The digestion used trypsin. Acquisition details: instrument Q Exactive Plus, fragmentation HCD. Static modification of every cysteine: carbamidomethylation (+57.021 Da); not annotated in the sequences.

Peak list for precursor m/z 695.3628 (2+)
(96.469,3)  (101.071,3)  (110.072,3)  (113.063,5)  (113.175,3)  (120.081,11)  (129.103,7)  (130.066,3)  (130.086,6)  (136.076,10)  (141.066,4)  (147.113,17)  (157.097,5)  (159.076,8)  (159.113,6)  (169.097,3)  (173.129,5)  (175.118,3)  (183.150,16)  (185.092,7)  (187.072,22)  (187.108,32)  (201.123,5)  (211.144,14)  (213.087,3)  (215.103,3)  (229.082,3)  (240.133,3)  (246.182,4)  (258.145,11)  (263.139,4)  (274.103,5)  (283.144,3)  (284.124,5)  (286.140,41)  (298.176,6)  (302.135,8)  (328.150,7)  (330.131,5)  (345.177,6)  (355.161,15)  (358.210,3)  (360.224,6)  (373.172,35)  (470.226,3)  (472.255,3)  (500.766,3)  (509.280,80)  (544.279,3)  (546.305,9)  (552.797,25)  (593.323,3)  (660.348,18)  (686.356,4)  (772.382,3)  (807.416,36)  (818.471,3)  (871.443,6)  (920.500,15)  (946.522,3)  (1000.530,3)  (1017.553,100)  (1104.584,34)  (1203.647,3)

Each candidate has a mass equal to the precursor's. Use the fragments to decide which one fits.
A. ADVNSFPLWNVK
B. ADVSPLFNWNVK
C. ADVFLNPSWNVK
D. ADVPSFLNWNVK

Select B (ADVSPLFNWNVK). Matches among the b and y ions: 9 for A, 16 for B, 10 for C and 12 for D.

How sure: 0.99
Ions assigned:
147.113 → y1 +K
246.182 → y2 +V
360.224 → y3 +N
546.305 → y4 +W
660.348 → y5 +N
807.416 → y6 +F
920.500 → y7 +L
1017.553 → y8 +P
509.280 → y8^2
1104.584 → y9 +S
552.797 → y9^2
1203.647 → y10 +V
187.072 → b2 +AD
286.140 → b3 +V
373.172 → b4 +S
470.226 → b5 +P
129.103 → y1-H2O
130.086 → y1-NH3
1000.530 → y8-NH3
500.766 → y8-NH3^2
544.279 → y9-NH3^2
593.323 → y10-H2O^2
355.161 → b4-H2O
159.076 → a2
258.145 → a3
345.177 → a4
686.356 → precursor-H2O^2
157.097 → int SP-CO
159.113 → int VS-CO
169.097 → int VS-H2O
183.150 → int PL-CO
185.092 → int SP
187.108 → int VS
211.144 → int PL
215.103 → int DV
284.124 → int DVS-H2O
298.176 → int SPL
302.135 → int DVS
358.210 → int PLF
472.255 → int PLFN
772.382 → int PLFNWN
120.081 → imm(F)